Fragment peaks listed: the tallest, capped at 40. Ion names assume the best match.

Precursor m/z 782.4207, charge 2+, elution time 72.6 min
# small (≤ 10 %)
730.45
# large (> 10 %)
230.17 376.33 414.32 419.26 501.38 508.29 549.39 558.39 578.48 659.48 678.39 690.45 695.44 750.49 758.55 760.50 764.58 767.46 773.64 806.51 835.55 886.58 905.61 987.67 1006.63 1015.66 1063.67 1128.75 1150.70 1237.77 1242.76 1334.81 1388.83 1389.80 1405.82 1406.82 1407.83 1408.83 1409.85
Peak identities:
| m/z | ion |
|---|---|
| 549.39 | y(4) |
| 678.39 | y(5) +E |
| 806.51 | y(6) +Q |
| 905.61 | y(7) +V |
| 1006.63 | y(8) +T |
| 1063.67 | y(9) +G |
| 1150.70 | y(10) +S |
| 1237.77 | y(11) +S |
| 414.32 | b(2) +(+229.16)-PS |
| 501.38 | b(3) +S |
| 558.39 | b(4) +G |
| 659.48 | b(5) +T |
| 758.55 | b(6) +V |
| 886.58 | b(7) +Q |
| 1015.66 | b(8) +E |
| 1128.75 | b(9) +L |
| 1242.76 | b(10) +N |
| 1389.80 | b(11) +F |
| 419.26 | y(3)-NH3 |
| 987.67 | a(8) |
| 773.64 | prec-H2O++ |
Best candidate: (+229.16)-PSSGTVQELNFR
Estimated confidence: 0.99
Elemental formula: C65[13C]4H111N18[15N]O22
Precursor mass error: +0.8 ppm
Matched intensity: 51%
Cleavages seen: 11 of 11
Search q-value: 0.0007
Residues whose order the peaks leave open: none

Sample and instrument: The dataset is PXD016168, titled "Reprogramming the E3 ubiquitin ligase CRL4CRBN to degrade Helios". The biological source of the sample is Homo sapiens. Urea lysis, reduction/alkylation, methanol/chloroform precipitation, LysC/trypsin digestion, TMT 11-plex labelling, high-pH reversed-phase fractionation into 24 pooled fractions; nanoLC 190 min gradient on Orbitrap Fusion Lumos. The sample: run type: fraction series; strain: Jurkat; material: cells; health: T-cell acute lymphoblastic leukemia cell line; time: 4 hours; tmt channels: vehicle (DMSO) x3, ALV1 1 µM, ALV2 1 µM; fraction: 18. Digested with trypsin. Spectra were acquired by CID fragmentation; the instrument was Orbitrap Fusion Lumos. MS2 resolution: low (0.5 m/z tolerance).